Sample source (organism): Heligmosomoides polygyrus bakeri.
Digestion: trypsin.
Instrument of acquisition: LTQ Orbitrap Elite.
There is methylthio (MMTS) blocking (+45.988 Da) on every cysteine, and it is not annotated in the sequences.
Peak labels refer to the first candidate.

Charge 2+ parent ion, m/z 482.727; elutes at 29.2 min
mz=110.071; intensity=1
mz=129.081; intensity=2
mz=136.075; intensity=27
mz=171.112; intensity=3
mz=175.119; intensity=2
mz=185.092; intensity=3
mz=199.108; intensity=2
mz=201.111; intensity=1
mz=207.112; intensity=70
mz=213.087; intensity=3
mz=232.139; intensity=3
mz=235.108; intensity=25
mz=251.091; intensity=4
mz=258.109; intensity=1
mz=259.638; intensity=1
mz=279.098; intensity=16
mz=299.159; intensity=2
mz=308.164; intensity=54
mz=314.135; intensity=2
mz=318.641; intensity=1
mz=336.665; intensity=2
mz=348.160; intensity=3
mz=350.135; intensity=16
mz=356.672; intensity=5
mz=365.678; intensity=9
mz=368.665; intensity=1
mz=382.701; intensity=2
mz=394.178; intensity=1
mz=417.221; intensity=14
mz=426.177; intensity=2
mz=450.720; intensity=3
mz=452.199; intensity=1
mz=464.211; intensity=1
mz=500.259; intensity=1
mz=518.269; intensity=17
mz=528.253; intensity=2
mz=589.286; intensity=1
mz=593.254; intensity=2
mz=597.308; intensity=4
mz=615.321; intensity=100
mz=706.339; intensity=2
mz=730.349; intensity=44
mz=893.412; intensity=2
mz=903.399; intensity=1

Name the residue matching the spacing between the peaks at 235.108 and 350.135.
Gap: 115.027 | Match: aspartate (D) | Residue mass: 115.027

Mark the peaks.
175.119 y1, 232.139 y2, 417.221 y4, 518.269 y5, 259.638 y5^2+, 615.321 y6, 308.164 y6^2+, 730.349 y7, 365.678 y7^2+, 893.412 y8, 235.108 b2, 350.135 b3, 500.259 y5-H2O, 597.308 y6-H2O, 299.159 y6-H2O^2+, 356.672 y7-H2O^2+, 207.112 a2, 171.112 PT-CO internal, 185.092 DP-CO internal, 199.108 PT internal, 213.087 DP internal, 279.098 YD internal, 314.135 DPT internal, 136.075 immonium Y

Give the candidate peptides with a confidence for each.
AYDPTGQGR
Reliability: high

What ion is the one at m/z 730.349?
m/z 730.349 is identified as y7, representing the last 7 residues (DPTGQGR), charge 1+.

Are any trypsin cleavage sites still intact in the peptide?
No site was missed.

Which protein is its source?
Lysozyme-2 (lys-2, G3C8W2), residues 58 to 66.

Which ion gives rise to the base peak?
At m/z 615.321: y6, corresponding to the last 6 residues (PTGQGR), charge 1+.